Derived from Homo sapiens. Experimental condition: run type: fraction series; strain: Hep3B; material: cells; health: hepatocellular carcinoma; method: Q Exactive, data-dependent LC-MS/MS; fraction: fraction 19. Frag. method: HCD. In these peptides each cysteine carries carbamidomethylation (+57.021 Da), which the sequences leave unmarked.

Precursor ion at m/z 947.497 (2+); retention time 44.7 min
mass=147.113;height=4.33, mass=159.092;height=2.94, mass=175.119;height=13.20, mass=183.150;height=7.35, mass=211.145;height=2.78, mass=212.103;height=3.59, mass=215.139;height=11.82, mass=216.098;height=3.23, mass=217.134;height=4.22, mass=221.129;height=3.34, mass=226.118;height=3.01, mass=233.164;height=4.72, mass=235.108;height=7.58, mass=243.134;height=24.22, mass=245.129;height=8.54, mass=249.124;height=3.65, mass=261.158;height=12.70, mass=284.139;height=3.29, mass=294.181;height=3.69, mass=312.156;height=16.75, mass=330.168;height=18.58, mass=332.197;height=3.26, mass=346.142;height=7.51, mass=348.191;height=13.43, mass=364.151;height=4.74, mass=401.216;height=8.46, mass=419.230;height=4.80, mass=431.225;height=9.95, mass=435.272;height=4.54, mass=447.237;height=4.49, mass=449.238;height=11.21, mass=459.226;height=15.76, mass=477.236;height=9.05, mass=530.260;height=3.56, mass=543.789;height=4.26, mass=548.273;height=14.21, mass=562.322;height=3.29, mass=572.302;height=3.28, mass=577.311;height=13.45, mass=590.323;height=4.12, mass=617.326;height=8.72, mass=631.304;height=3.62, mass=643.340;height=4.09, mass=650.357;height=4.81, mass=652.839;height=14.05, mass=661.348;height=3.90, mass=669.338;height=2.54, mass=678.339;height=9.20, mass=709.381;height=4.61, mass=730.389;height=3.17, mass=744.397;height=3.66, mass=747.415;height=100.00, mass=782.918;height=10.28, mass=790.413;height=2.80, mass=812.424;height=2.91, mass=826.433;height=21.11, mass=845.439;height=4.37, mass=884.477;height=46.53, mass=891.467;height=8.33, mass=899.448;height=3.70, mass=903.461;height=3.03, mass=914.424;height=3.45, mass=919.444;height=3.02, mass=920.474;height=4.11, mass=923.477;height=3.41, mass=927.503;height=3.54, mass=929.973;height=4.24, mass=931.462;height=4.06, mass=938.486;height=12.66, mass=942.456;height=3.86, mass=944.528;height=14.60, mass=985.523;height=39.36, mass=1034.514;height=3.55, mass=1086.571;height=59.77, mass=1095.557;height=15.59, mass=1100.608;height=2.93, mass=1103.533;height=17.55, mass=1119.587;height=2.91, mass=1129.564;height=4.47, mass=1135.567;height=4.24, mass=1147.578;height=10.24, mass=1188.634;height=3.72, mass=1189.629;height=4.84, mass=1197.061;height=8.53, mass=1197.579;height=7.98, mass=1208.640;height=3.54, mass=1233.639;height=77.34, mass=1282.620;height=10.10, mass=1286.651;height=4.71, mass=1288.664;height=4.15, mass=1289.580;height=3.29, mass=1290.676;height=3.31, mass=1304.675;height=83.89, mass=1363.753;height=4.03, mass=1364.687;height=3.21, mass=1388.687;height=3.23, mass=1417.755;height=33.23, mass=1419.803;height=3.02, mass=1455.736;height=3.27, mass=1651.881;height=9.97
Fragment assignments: 175.119 [y1 +R]; 435.272 [y3 +FL]; 650.357 [y5 +SQ]; 747.415 [y6 +P]; 884.477 [y7 +H]; 985.523 [y8 +T]; 1086.571 [y9 +T]; 543.789 [y9++]; 1233.639 [y10 +F]; 617.326 [y10++]; 1304.675 [y11 +A]; 652.839 [y11++]; 1417.755 [y12 +L]; 709.381 [y12++]; 782.918 [y13++ +F]; 826.433 [y14++ +S]; 243.134 [b2 +LE]; 330.168 [b3 +S]; 477.236 [b4 +F]; 590.323 [b5 +L]; 661.348 [b6 +A]; 1147.578 [b10]; 730.389 [y6-NH3]; 1286.651 [y11-H2O]; 312.156 [b3-H2O]; 459.226 [b4-H2O]; 572.302 [b5-H2O]; 643.340 [b6-H2O]; 790.413 [b7-H2O]; 891.467 [b8-H2O]; 1129.564 [b10-H2O]; 215.139 [a2]; 449.238 [a4]; 562.322 [a5]; 1119.587 [a10]; 938.486 [precursor-H2O++]; 216.098 [int. SQ]; 221.129 [int. FT-CO]; 233.164 [int. FL-CO]; 235.108 [int. SF]; 249.124 [int. FT]; 261.158 [int. FL]; 332.197 [int. FLA]; 346.142 [int. ESF-H2O]; 348.191 [int. SFL]; 364.151 [int. ESF]; 419.230 [int. SFLA]
Possible peptides:
  LESFLAFTTHPSQFLR (confidence 99%)
Mods: none | Theoretical neutral mass: 1892.9785 Da | Cleavages seen: 12 of 15 | Species: Homo sapiens | Measured neutral mass: 1892.979 Da